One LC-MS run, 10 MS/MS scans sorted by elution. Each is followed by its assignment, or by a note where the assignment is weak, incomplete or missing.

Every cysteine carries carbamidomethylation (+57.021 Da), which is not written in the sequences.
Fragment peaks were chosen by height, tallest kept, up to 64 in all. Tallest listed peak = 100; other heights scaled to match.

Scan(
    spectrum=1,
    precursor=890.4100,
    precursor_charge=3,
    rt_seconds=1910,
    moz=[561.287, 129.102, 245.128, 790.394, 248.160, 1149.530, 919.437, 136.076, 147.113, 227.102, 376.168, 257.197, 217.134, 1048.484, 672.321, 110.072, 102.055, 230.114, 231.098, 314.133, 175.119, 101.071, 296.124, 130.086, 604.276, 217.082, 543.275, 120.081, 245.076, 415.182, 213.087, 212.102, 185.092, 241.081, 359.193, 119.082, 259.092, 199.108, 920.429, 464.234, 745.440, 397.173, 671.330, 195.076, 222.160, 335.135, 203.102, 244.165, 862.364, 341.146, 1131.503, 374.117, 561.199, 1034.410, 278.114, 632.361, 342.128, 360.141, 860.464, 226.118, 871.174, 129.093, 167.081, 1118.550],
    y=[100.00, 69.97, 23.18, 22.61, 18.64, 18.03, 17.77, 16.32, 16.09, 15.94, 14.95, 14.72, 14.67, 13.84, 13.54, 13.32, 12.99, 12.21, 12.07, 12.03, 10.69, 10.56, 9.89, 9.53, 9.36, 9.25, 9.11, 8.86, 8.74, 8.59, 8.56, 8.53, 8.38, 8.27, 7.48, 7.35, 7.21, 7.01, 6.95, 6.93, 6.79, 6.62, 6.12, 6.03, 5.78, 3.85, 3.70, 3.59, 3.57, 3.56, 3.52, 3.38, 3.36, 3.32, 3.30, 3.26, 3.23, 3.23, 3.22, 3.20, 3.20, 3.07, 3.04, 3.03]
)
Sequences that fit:
  KKPFMLDEEGDTQ[+0.9840]TEETQPSETK (80%)
  KKPFMLDEEGDTQTEETQPSETK via the M+1 peak (20%)
Either deamidation, or the instrument picked a heavier isotope.
Precursor neutral mass: 2668.208 Da
Labelled peaks for the first candidate: 561.287 y5, 129.102 b2(2+), 245.128 int(PF), 790.394 y7, 248.160 y2, 1149.530 y10, 919.437 y8, 147.113 y1, 376.168 int(PFM), 257.197 b2, 217.134 int(PF-CO), 1048.484 y9, 672.321 y6-NH3, 102.055 E immonium, 230.114 int(TQ), 231.098 int(TQ[+0.9840]), 314.133 int(PSE), 101.071 Q immonium, 296.124 int(PSE-H2O), 130.086 y1-NH3, 604.276 int(PFMLD), 217.082 int(DT), 543.275 y5-H2O, 120.081 F immonium, 245.076 int(DE), 415.182 int(PSET), 213.087 int(TQ[+0.9840]-H2O), 212.102 int(TQ-H2O), 185.092 int(PS), 241.081 int(EE-H2O), 359.193 y3-H2O, 259.092 int(EE), 464.234 y4, 745.440 b6, 671.330 y6-H2O, 203.102 int(TQ[+0.9840]-CO), 1131.503 y10-H2O, 374.117 int(DEE), 632.361 b5, 342.128 int(Q[+0.9840]TE-H2O), 360.141 int(Q[+0.9840]TE), 860.464 b7, 226.118 int(QP), 167.081 int(PS-H2O), 1118.550 b9

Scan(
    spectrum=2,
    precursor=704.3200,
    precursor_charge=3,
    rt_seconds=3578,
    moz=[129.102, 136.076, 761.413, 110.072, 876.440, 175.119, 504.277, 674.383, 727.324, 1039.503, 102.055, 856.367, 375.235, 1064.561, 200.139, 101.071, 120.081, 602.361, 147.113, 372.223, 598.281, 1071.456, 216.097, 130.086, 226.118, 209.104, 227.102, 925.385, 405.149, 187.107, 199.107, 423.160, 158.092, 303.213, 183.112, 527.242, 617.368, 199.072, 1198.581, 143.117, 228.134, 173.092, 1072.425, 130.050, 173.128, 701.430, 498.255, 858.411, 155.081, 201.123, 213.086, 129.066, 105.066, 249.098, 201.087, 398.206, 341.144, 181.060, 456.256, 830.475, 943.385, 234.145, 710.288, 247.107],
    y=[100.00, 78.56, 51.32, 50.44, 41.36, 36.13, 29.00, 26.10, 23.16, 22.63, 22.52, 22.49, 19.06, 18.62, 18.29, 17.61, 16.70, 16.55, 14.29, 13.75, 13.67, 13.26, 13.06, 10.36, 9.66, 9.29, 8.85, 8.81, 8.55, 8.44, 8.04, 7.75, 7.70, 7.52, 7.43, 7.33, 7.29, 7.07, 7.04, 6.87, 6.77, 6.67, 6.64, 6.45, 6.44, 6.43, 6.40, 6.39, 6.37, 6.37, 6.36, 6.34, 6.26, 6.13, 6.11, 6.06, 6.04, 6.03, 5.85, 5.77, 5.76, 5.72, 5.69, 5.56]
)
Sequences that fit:
  KGPDEAEESQYDSGIESLR via the M+1 peak (60%)
  KGPDEAEESQ[+0.9840]YDSGIESLR (25%)
Either deamidation, or the instrument picked a heavier isotope.
Precursor neutral mass: 2109.938 Da (M+1 peak)
Labelled peaks for the first candidate: 136.076 Y immonium, 761.413 y7, 876.440 y8, 175.119 y1, 504.277 y4, 674.383 y6, 727.324 b7, 1039.503 y9, 102.055 E immonium, 856.367 b8, 375.235 y3, 101.071 Q immonium, 598.281 b6, 1071.456 b10, 216.097 int(SQ), 925.385 b9-H2O, 158.092 y1-NH3, 183.112 int(SL-H2O), 527.242 b5, 173.092 int(EA-CO), 173.128 int(SL-CO), 155.081 int(GP), 201.123 int(SL), 213.086 int(PD), 201.087 int(EA), 398.206 b4

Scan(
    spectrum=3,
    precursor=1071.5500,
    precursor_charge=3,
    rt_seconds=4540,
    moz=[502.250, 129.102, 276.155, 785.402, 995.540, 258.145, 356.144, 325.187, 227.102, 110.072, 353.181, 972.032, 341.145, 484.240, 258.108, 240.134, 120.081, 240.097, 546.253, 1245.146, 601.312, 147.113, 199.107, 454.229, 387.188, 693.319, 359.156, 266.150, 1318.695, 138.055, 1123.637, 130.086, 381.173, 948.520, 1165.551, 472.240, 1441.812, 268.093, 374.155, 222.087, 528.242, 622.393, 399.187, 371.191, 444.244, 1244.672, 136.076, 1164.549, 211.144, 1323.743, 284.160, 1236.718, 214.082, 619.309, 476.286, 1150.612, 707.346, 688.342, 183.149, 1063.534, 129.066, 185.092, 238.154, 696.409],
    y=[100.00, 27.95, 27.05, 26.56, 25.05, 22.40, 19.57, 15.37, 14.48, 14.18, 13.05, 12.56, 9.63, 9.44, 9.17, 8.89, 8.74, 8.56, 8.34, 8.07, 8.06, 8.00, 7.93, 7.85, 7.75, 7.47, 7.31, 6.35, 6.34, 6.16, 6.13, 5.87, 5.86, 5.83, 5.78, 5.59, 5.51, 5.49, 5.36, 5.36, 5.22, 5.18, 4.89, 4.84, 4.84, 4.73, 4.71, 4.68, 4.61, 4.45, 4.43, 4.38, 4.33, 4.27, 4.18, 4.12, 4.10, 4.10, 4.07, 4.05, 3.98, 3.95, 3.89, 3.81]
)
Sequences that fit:
  [+42.0106]-M[+15.9949]SSTIFSTGGKDPLSANHSLKPLPSVPEEK (90%)
Formula: C140H226N36O48S
Precursor neutral mass: 3211.628 Da
Labelled peaks: 502.250 y4, 129.102 y1-H2O, 276.155 y2, 785.402 y7, 995.540 y9, 258.145 y2-H2O, 356.144 int(PEE), 227.102 int(PE), 110.072 H immonium, 972.032 y18(2+), 484.240 y4-H2O, 120.081 F immonium, 147.113 y1, 199.107 int(PE-CO), 387.188 y3-H2O, 266.150 int(PSV-H2O), 1123.637 y10, 130.086 y1-NH3, 211.144 int(PL), 1323.743 y12, 284.160 int(PSV), 1236.718 y11, 1150.612 y22(2+), 183.149 int(PL-CO), 185.092 int(PS)

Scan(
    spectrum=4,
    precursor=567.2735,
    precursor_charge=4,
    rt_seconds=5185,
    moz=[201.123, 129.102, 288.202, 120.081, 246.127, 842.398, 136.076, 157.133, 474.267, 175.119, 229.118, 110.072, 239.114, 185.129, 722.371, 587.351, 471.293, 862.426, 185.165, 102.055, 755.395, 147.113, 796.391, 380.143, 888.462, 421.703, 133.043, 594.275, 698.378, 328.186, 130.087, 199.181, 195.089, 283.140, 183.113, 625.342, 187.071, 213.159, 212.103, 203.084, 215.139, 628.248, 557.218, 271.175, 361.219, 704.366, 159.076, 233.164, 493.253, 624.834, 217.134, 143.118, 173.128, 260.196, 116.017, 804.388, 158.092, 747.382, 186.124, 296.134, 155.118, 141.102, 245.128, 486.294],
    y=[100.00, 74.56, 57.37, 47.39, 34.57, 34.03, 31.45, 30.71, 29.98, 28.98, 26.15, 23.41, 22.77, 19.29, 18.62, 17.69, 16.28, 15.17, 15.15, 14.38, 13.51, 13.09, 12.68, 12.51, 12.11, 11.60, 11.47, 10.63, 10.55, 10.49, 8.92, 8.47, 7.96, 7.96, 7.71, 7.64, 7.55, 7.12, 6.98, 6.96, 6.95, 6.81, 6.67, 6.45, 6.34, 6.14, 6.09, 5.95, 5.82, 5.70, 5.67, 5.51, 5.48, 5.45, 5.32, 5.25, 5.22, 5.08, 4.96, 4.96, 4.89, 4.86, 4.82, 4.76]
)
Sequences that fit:
  THGTCAENFYRDQVLGELR (99%)
Formula: C96H148N30O32S
Precursor neutral mass: 2265.065 Da
Labelled peaks: 288.202 y2, 120.081 F immonium, 136.076 Y immonium, 474.267 y4, 175.119 y1, 110.072 H immonium, 239.114 b2, 587.351 y5, 102.055 E immonium, 755.395 y12(2+), 133.043 C(cam) immonium, 698.378 y11(2+), 628.248 b6, 557.218 b5, 271.175 y2-NH3, 624.834 y10(2+), 158.092 y1-NH3, 296.134 b3

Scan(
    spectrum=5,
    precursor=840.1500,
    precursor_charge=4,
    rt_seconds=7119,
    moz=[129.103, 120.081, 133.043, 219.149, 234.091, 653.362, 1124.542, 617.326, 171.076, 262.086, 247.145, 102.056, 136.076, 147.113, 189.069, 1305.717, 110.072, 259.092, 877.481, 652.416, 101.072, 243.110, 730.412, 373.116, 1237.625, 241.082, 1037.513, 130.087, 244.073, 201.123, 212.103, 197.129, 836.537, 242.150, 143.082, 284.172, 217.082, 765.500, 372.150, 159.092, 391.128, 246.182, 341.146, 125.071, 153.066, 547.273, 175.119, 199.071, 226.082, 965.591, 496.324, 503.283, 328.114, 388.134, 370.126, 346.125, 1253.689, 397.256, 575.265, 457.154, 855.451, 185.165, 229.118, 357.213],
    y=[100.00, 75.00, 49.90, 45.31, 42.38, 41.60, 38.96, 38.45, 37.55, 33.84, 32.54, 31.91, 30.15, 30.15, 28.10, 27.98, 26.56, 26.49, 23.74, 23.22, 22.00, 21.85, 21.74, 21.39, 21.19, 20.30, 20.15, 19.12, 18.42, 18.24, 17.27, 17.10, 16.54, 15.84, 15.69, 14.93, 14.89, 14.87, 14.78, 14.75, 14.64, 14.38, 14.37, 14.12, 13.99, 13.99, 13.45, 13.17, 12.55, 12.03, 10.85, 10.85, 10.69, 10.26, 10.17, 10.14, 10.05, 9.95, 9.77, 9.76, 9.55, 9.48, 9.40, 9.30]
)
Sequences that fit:
  CTESEEEEVTKGKENQLQLSCFINQEVK via the M+1 peak (85%)
Formula: C139H226N38O54S2
Precursor neutral mass: 3356.571 Da (M+1 peak)
Labelled peaks: 129.103 y1-H2O, 120.081 F immonium, 133.043 a1, 234.091 a2, 1124.542 y9, 617.326 y5, 262.086 b2, 102.056 E immonium, 147.113 y1, 877.481 y7, 101.072 Q immonium, 730.412 y6, 373.116 b3-H2O, 1237.625 y10, 1037.513 y8, 130.087 y1-NH3, 244.073 b2-H2O, 372.150 int(ENQ), 391.128 b3, 246.182 y2, 503.283 y4, 328.114 int(ESE-H2O), 388.134 int(EEE), 370.126 int(EEE-H2O), 346.125 int(ESE), 357.213 y3-H2O

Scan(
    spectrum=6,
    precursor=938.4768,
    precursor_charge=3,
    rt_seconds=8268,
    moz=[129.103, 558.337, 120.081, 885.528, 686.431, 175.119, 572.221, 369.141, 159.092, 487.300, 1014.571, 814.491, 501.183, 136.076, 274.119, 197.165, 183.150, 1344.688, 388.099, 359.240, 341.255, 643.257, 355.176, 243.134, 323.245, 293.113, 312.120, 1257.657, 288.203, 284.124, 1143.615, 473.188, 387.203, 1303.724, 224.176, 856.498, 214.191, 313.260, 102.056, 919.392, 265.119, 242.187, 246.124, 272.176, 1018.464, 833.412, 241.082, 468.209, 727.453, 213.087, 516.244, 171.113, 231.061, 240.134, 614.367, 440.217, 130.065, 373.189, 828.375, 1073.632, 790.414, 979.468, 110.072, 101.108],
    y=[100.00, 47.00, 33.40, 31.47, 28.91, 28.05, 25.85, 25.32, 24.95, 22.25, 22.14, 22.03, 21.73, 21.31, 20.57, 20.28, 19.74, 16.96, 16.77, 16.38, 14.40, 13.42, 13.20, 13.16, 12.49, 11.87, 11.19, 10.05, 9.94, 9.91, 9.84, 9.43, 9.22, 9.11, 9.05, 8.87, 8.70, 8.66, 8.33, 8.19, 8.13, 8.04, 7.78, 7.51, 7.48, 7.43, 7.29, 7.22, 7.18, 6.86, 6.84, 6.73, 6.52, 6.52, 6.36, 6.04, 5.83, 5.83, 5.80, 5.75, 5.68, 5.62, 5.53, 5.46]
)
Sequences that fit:
  KIVSWLEYESSFSNEEAQKAQALR (99%)
Formula: C125H193N33O41
Precursor neutral mass: 2812.409 Da
Labelled peaks: 558.337 y5, 120.081 F immonium, 885.528 y8, 686.431 y6, 175.119 y1, 159.092 W immonium, 487.300 y4, 1014.571 y9, 814.491 y7, 136.076 Y immonium, 274.119 int(SW), 1344.688 y12, 359.240 y3, 341.255 b3, 355.176 int(VSW-H2O), 243.134 int(LE), 323.245 b3-H2O, 293.113 int(EY), 1257.657 y11, 288.203 y2, 1143.615 y10, 387.203 int(SWL), 224.176 b2-H2O, 856.498 b7, 214.191 a2, 313.260 a3, 102.056 E immonium, 265.119 int(EY-CO), 242.187 b2, 246.124 int(SW-CO), 833.412 y15(2+), 727.453 b6, 516.244 int(SWLE), 614.367 b5, 373.189 int(VSW), 979.468 y17(2+), 101.108 a1

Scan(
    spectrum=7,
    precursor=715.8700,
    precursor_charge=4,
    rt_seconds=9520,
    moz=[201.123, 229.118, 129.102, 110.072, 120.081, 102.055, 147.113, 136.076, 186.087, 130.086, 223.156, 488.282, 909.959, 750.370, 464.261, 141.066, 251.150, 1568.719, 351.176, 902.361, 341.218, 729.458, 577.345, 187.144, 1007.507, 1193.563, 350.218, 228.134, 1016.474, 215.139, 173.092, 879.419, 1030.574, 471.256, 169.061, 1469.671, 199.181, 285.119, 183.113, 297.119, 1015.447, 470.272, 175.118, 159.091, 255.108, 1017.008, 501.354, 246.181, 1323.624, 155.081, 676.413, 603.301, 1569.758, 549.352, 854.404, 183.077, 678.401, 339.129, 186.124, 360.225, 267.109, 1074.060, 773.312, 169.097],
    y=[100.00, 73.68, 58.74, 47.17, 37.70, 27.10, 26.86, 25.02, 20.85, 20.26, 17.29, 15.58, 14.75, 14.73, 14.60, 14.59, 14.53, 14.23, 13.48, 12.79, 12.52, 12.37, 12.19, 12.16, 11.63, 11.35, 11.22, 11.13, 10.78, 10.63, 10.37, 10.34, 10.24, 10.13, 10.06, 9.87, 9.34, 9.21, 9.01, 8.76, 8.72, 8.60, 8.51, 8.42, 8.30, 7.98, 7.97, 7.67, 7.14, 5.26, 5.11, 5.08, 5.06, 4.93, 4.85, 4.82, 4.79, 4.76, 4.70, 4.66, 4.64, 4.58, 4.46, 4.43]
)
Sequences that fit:
  VEANSTLLNVHIVFEGEKEFDQNVK via the M+1 peak (85%)
Formula: C127H199N33O42
Precursor neutral mass: 2859.451 Da (M+1 peak)
Labelled peaks: 201.123 a2, 229.118 b2, 129.102 y1-H2O, 110.072 H immonium, 120.081 F immonium, 102.055 E immonium, 147.113 y1, 186.087 int(AN), 130.086 y1-NH3, 223.156 int(HI-CO), 488.282 y4, 909.959 y15(2+), 750.370 y6, 464.261 int(LNVH), 251.150 int(HI), 351.176 int(NVH), 341.218 int(LLN), 187.144 int(TL-CO), 1007.507 y8, 1193.563 y10, 350.218 int(VHI), 228.134 int(LN), 215.139 int(TL), 879.419 y7, 471.256 y4-NH3, 1469.671 y12, 470.272 y4-H2O, 246.181 y2, 603.301 y5, 360.225 y3

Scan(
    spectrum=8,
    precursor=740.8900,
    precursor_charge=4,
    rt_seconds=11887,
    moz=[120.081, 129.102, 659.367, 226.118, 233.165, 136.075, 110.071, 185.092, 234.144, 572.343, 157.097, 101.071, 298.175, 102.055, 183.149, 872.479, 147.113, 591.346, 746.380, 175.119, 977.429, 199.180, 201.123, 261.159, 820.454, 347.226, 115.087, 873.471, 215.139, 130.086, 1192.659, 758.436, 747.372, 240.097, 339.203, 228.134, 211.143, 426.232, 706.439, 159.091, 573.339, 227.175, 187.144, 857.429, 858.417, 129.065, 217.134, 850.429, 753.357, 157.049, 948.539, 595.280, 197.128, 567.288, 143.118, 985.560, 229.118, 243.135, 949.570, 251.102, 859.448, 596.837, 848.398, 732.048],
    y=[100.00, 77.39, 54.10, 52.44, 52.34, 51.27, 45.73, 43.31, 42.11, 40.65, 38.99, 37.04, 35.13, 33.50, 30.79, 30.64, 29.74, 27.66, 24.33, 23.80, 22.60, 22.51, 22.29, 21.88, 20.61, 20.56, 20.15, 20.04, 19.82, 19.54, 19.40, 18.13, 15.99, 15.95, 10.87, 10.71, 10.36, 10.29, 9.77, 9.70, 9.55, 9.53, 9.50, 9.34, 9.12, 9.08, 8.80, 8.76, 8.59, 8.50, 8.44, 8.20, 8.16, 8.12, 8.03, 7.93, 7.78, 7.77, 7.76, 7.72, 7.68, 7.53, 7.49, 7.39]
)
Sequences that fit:
  IFTHDSFEKAELSVLEQLNVSPQISK via the M+1 peak (85%)
  IFTHDSFEKAELSVLEQ[+0.9840]LNVSPQISK (5%)
Either deamidation, or the instrument picked a heavier isotope.
Formula: C133H211N33O43
Precursor neutral mass: 2959.531 Da (M+1 peak)
Labelled peaks for the first candidate: 120.081 F immonium, 129.102 y1-H2O, 659.367 y6, 233.165 a2, 110.071 H immonium, 234.144 y2, 572.343 y5, 101.071 Q immonium, 102.055 E immonium, 872.479 y8, 147.113 y1, 977.429 b8, 261.159 b2, 347.226 y3, 130.086 y1-NH3, 758.436 y7, 339.203 int(PQI), 426.232 int(SPQI), 850.429 b15-H2O(2+), 753.357 b13(2+), 985.560 y9, 859.448 b15(2+), 848.398 b7

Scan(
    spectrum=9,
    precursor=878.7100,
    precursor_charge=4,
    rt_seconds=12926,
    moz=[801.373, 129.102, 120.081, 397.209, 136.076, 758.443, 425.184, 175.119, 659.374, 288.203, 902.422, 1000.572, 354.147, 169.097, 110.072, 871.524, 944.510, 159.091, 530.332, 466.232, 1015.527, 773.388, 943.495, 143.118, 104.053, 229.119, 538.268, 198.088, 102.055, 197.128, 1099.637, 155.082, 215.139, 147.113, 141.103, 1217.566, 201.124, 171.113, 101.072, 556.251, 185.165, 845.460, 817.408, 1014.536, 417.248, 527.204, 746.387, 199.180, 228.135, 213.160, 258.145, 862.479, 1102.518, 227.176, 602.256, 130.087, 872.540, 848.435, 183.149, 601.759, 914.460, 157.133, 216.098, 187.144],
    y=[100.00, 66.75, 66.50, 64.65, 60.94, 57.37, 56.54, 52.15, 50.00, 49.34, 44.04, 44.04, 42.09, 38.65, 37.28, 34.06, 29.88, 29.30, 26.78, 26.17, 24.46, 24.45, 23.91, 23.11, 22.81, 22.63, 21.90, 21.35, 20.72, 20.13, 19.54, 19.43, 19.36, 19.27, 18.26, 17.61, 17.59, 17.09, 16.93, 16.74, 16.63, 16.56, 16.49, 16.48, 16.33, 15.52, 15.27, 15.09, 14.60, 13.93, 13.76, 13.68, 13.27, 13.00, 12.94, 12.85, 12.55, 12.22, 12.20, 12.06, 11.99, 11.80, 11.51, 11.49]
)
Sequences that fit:
  QIGVEHVVVYVNKADAVQDSEMVELVELEIR via the M+1 peak (85%)
Formula: C154H252N40O51S
Precursor neutral mass: 3510.811 Da (M+1 peak)
Labelled peaks: 136.076 Y immonium, 758.443 y6, 175.119 y1, 659.374 y5, 288.203 y2, 1000.572 y8, 110.072 H immonium, 871.524 y7, 944.510 b9-NH3, 530.332 y4, 104.053 M immonium, 102.055 E immonium, 1099.637 y9, 101.072 a1, 845.460 b8-NH3, 417.248 y3, 746.387 b7-NH3, 862.479 b8

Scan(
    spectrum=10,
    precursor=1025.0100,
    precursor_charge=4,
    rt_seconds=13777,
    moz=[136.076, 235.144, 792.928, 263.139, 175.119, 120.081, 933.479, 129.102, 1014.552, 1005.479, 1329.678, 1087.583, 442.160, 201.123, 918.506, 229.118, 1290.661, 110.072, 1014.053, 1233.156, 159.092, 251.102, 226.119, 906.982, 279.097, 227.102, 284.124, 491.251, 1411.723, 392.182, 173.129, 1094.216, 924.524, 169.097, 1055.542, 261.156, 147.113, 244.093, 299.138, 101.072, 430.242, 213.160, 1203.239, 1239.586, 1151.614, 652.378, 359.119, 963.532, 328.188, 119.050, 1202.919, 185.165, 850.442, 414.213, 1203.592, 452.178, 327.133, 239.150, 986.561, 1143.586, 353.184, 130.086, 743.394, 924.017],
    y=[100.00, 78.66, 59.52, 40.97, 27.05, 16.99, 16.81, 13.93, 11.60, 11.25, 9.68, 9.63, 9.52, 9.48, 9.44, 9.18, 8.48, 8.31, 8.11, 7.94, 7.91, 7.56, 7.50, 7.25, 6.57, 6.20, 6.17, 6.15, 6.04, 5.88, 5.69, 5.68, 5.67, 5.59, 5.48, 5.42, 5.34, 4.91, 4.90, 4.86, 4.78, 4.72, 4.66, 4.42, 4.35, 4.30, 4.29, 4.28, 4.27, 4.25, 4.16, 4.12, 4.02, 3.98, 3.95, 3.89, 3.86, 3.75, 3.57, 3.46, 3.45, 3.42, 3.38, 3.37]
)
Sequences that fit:
  YVIDYYDGGEVNKDYQFTILDVRPALDSLSAVWDR via the M+1 peak (90%)
Formula: C187H275N45O59
Precursor neutral mass: 4096.011 Da (M+1 peak)
Labelled peaks: 136.076 Y immonium, 235.144 a2, 792.928 y14(2+), 263.139 b2, 175.119 y1, 120.081 F immonium, 933.479 y8, 1014.552 y18(2+)+i, 1329.678 y12, 1087.583 y19(2+), 442.160 int(DYY), 201.123 int(SL), 229.118 int(ID), 1290.661 y22(2+), 1014.053 y18(2+), 1233.156 y21(2+), 159.092 W immonium, 251.102 int(DY-CO), 906.982 y16(2+), 279.097 int(DY), 491.251 b4, 1411.723 y24(2+), 392.182 int(IDY), 173.129 int(SL-CO), 169.097 int(PA), 1055.542 y28(3+), 244.093 int(GGE), 299.138 int(YY-CO), 101.072 Q immonium, 213.160 int(VI), 1151.614 y20(2+), 359.119 int(DGGE), 963.532 y17(2+), 328.188 int(VID), 185.165 int(VI-CO), 850.442 y15(2+), 327.133 int(YY), 1143.586 y10-H2O, 743.394 y13(2+)

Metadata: The analysed material came from Homo sapiens. Cultured ZR-75-1 cells fractionated into cytoplasmic fraction, proteins digested with trypsin, label-free LC-MS/MS on a Q Exactive; duplicate injections per sample. Experimental condition: strain: ZR-75-1; material: cultured breast cancer cells; health: breast carcinoma cell line; method: label-free LC-MS/MS, Q Exactive. Protease: trypsin. Tandem mass spectra were obtained by HCD.